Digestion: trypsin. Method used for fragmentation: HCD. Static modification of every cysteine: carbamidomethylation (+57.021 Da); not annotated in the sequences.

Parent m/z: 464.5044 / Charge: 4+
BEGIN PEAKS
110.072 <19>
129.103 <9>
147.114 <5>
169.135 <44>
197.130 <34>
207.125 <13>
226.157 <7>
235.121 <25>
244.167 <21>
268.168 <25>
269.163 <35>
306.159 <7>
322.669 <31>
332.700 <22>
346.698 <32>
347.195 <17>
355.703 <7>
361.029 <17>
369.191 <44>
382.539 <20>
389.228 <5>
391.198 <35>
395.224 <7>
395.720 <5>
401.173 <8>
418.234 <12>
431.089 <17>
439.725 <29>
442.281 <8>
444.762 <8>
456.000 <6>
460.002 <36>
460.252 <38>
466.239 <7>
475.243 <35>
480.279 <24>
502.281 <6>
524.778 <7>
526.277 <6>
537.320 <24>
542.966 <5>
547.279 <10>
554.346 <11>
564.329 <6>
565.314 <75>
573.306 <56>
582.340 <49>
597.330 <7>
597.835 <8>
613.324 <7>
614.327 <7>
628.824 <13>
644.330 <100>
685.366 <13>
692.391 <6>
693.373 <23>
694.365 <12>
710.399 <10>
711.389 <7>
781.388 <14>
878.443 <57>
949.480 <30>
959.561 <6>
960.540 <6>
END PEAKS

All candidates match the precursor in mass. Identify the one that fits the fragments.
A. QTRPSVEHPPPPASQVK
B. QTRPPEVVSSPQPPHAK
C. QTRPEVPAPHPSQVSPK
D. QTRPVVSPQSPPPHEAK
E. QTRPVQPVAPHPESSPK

The peptide is QTRPVQPVAPHPESSPK (E).

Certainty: 0.99
Peak labels: {"y6": 644.330, "b5-NH3": 565.314, "y8": 878.443, "y11++": 573.306, "b5": 582.340, "b3-NH3": 369.191, "internal-PV-CO": 169.135, "precursor-NH3++++": 460.252, "precursor-H2O++++": 460.002, "y9++": 475.243, "y7++": 391.198, "internal-PV": 197.130, "b6-H2O++": 346.698, "y6++": 322.669, "y9": 949.480, "y8++": 439.725, "internal-PVA": 268.168, "internal-PH": 235.121, "b9-H2O++": 480.279, "b6-NH3": 693.373, "y2": 244.167, "y11+++": 382.539, "H immonium": 110.072, "y7": 781.388, "y12-NH3++": 628.824, "internal-PH-CO": 207.125, "y4": 418.234, "a5": 554.346, "y5": 547.279, "b6": 710.399, "y1-H2O": 129.103, "b8-H2O++": 444.762, "b11-H2O++ isotope": 597.835, "y2-H2O": 226.157, "b11-H2O++": 597.330, "y10++": 524.778, "b7-H2O++": 395.224, "internal-APH": 306.159, "b6++": 355.703, "b5-H2O": 564.329, "internal-PVAPH": 502.281, "b6-H2O": 692.391, "b9-NH3": 960.540, "y1": 147.114, "b7-NH3++": 395.720}